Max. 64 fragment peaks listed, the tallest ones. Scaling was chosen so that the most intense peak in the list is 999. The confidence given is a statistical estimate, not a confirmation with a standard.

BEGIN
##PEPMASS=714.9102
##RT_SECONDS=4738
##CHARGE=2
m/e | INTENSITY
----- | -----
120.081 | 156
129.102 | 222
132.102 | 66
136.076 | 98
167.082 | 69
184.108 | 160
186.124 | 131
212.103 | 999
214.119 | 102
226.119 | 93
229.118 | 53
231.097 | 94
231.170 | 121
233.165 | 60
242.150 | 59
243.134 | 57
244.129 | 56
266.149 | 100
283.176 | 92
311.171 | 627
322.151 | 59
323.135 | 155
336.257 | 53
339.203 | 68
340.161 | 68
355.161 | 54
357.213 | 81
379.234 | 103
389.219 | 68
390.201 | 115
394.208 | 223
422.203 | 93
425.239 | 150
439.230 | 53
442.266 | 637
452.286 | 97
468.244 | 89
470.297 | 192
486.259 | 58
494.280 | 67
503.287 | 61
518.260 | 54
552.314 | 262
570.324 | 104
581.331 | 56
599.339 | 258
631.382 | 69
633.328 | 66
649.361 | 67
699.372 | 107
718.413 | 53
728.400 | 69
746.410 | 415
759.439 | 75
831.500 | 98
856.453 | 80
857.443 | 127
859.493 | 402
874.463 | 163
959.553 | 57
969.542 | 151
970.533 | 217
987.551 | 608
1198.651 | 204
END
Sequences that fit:
1) IDKLEFIQPNVI (confidence 0.99)
Elemental formula: C67H109N15O19
Bond coverage: 9 of 11
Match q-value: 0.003
Protein: 2-oxoisovalerate dehydrogenase subunit alpha, mitochondrial (BCKDHA, P12694)
Residues: 62-73
Taxon: Homo sapiens
Observed mass: 1427.806 Da
Residues the ladder does not order: I1-D2, P9-N10
Annotated peaks: imm F 120.081, y1 132.102, internal PN-28 184.108, internal NV-28 186.124, internal PN 212.103, internal NV 214.119, internal QP 226.119, b2 229.118, y2 231.170, internal IQ 242.150, internal LE 243.134, internal DK 244.129, internal PNV 311.171, b3-18 339.203, internal QPN 340.161, b3 357.213, internal FIQ 389.219, internal LEF 390.201, y4-17 425.239, internal QPNV 439.230, y4 442.266, b4-18 452.286, b4 470.297, internal DKLE 486.259, b8^2 494.280, internal LEFI 503.287, internal EFIQ 518.260, y5 570.324, b5-18 581.331, b5 599.339, b11^2 649.361, a6 718.413, b6-18 728.400, b6 746.410, a7 831.500, b7 859.493, a8 959.553, b8-18 969.542, b8-17 970.533, b8 987.551, b10 1198.651

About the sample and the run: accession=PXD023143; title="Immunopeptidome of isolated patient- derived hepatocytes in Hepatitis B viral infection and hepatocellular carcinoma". The specimen is from Homo sapiens. Recorded for this sample: extract: HLA-I bound peptides (immunoprecipitation). The peptides were analyzed without enzymatic digestion. Spectra were recorded on Orbitrap Fusion Lumos using HCD fragmentation.